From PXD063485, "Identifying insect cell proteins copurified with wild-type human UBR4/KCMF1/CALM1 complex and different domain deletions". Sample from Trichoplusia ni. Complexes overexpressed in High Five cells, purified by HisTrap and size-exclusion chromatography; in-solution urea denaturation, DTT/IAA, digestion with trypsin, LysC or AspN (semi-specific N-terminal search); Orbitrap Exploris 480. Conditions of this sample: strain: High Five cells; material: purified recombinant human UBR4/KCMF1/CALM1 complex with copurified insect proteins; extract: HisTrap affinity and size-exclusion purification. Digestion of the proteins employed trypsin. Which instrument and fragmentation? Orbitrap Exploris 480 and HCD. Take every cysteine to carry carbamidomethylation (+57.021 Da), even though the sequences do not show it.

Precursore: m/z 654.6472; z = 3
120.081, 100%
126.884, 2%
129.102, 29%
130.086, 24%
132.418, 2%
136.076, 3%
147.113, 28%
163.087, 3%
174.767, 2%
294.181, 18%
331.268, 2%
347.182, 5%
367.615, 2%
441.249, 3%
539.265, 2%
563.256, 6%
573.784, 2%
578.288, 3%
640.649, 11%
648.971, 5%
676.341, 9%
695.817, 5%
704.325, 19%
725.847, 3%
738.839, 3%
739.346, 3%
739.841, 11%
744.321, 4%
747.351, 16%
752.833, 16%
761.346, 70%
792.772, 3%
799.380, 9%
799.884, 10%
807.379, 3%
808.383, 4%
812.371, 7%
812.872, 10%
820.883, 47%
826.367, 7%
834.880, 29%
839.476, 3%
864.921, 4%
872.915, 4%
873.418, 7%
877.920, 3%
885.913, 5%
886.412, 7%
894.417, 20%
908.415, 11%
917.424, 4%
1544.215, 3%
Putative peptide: (carb)-FRSELMNRESNNFFK
Estimated confidence: 0.65
Not ruled out: none close
Neutral mass: 1960.920 Da
Peak labels: 120.081 -> F immonium, 129.102 -> y1-18, 130.086 -> y1-17, 147.113 -> y1, 163.087 -> a1, 294.181 -> y2, 347.182 -> b2, 441.249 -> y3, 539.265 -> b8(2+), 563.256 -> b4, 648.971 -> parent-17(3+), 676.341 -> b5, 695.817 -> b11-17(2+), 704.325 -> b11(2+), 739.346 -> y6-17, 752.833 -> b12-17(2+), 761.346 -> b12(2+), 799.380 -> y13-18(2+), 799.884 -> y13-18(2+) isotope, 807.379 -> b6, 808.383 -> y13(2+), 826.367 -> b13-17(2+), 834.880 -> b13(2+), 877.920 -> y14-17(2+), 908.415 -> b14(2+)